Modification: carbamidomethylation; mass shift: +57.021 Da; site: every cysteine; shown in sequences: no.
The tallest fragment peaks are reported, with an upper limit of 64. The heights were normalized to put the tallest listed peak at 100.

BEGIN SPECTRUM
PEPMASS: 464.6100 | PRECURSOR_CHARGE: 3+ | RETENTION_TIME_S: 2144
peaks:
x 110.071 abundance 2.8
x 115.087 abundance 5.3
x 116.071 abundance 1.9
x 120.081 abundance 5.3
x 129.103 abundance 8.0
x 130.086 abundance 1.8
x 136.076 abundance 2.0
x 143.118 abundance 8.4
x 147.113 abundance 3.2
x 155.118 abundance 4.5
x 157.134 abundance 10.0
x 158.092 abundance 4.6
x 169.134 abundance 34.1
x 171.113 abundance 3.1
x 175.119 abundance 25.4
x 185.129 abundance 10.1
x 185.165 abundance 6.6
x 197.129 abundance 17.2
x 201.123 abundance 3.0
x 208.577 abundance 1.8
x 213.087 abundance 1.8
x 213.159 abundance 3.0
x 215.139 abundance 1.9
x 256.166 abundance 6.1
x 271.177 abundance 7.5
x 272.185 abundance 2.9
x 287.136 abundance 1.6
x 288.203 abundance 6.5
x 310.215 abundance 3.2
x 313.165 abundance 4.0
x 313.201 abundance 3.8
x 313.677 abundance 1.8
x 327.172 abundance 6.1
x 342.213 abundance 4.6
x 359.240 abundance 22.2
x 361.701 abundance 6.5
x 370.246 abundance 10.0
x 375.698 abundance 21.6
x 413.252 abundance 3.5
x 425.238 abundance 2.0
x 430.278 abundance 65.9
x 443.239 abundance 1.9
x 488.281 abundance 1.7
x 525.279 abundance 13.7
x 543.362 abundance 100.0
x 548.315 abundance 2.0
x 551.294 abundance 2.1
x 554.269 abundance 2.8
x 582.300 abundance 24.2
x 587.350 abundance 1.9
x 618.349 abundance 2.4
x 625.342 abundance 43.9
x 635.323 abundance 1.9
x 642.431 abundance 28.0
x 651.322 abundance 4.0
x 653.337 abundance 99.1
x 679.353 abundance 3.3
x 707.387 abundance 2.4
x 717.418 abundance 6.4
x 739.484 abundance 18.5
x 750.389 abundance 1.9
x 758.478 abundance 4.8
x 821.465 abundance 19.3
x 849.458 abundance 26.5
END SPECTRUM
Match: GVRPDGAPVLAALR (0.99)
Modified residues: none
Formula: C61H106N20O17
Theoretical neutral mass: 1390.8045 Da
Precursor error: +2.6 ppm
Bond coverage: 10 of 13
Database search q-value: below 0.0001
Measured neutral mass: 1390.808 Da
Residues whose order the peaks leave open: G1-R3, P4-D5
Labelled peaks: 129.103 a2+, 157.134 LA-CO internal, 158.092 y1-NH3+, 169.134 PV-CO internal, 175.119 y1+, 185.129 LA internal, 185.165 VL-CO internal, 197.129 PV internal, 213.087 PD internal, 213.159 VL internal, 256.166 LAA internal, 271.177 y2-NH3+, 272.185 y5++, 288.203 y2+, 310.215 PVL internal, 313.201 b3+, 327.172 b7++, 342.213 y3-NH3+, 359.240 y3+, 370.246 y7++, 375.698 b8++, 413.252 y4-NH3+, 430.278 y4+, 525.279 b5+, 543.362 y5+, 582.300 b6+, 625.342 a7+, 635.323 b7-H2O+, 642.431 y6+, 653.337 b7+, 739.484 y7+, 750.389 b8+, 821.465 a9+, 849.458 b9+

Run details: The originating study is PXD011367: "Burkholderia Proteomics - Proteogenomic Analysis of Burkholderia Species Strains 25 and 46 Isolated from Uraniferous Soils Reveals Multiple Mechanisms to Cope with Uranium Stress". Sample origin: Burkholderia sp. H5.7(2011). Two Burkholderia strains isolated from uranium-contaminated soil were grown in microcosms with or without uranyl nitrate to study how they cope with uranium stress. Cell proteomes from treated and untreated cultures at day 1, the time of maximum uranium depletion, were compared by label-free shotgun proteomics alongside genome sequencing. Recorded for this sample: strain: SRS-46; genome: SAMN08567954; material: cells; treatment: untreated (no uranium); dose: 0 µM uranium; time: 1 day; medium: 4 M medium with 0.04% yeast extract. Cleavage enzyme: trypsin. Measured on Q Exactive.